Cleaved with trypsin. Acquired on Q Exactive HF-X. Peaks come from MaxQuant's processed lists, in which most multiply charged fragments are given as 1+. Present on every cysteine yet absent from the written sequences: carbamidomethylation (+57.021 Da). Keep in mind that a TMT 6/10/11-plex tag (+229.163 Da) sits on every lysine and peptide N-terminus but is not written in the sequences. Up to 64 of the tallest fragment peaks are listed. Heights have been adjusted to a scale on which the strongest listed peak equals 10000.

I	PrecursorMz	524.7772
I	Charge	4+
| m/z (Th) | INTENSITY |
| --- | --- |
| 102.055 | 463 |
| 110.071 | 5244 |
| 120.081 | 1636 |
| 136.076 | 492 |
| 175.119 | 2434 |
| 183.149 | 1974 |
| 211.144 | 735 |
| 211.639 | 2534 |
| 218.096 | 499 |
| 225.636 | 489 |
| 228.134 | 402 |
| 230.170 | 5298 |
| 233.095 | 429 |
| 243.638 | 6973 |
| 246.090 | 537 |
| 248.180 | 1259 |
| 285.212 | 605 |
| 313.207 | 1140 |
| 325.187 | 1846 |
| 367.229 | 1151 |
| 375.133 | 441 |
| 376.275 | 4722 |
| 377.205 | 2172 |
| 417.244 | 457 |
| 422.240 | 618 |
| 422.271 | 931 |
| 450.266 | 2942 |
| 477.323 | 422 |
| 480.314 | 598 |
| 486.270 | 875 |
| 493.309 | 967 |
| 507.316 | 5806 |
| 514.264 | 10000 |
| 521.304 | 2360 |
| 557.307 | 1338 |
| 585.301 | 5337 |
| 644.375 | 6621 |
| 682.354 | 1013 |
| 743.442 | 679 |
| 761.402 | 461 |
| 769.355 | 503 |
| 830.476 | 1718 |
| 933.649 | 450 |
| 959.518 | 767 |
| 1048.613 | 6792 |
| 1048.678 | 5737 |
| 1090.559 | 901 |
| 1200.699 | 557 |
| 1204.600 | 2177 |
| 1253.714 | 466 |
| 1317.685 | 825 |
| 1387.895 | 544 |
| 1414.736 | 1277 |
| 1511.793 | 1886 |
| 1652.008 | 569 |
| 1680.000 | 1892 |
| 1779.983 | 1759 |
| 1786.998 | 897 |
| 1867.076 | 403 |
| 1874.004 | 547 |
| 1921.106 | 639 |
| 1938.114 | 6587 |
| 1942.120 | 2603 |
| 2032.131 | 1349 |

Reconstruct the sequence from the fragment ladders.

Precursor m/z = 524.7772, charge = 4+, neutral mass = 2095.080 Da.

Take water plus a proton (19.018) as the start and read the y series from the C-terminus:
y1 376.275: +357.257 = K(+229.16)
y2 507.316: +131.041 = M
y3 644.375: +137.059 = H
y4 743.442: +99.067 = V
y5 830.476: +87.034 = S
y6 959.518: +129.042 = E
y7 1090.559: +131.041 = M
y8 1204.600: +114.041 = N
y9 1317.685: +113.085 = L/I
y10 1414.736: +97.051 = P
y11 1511.793: +97.057 = P
From the final y ion to the whole peptide (MH+): 584.29 = an unassigned stretch

The b series is read from the N-terminus and starts from a proton (1.007):
b1 377.205: +376.198 = M(+15.99) with the terminal +229.16
b2 514.264: +137.059 = H
b3 585.301: +71.037 = A
b4 682.354: +97.053 = P

M[+15.9949]HAPPINMESVHMK, calculated mass 2095.078 Da, is the peptide that was matched. The ladders do not distinguish L from I.

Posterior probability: 99%
What each peak is: 514.264: b2, 644.375: y3, 507.316: y2, 585.301: b3, 230.170: tag ion, 110.071: H immonium, 376.275: y1, 450.266: b2-CH4SO, 521.304: b3-CH4SO, 1204.600: y8, 377.205: b1, 183.149: internal PI-CO, 1511.793: y11, 325.187: internal PIN, 830.476: y5, 557.307: a3, 1414.736: y10, 682.354: b4, 1090.559: y7, 486.270: a2, 1317.685: y9, 959.518: y6, 211.144: internal PI, 743.442: y4, 422.240: internal PPIN, 246.090: internal NM, 218.096: internal NM-CO, 102.055: E immonium, 761.402: b5-H2O, 375.133: internal NME, 228.134: internal IN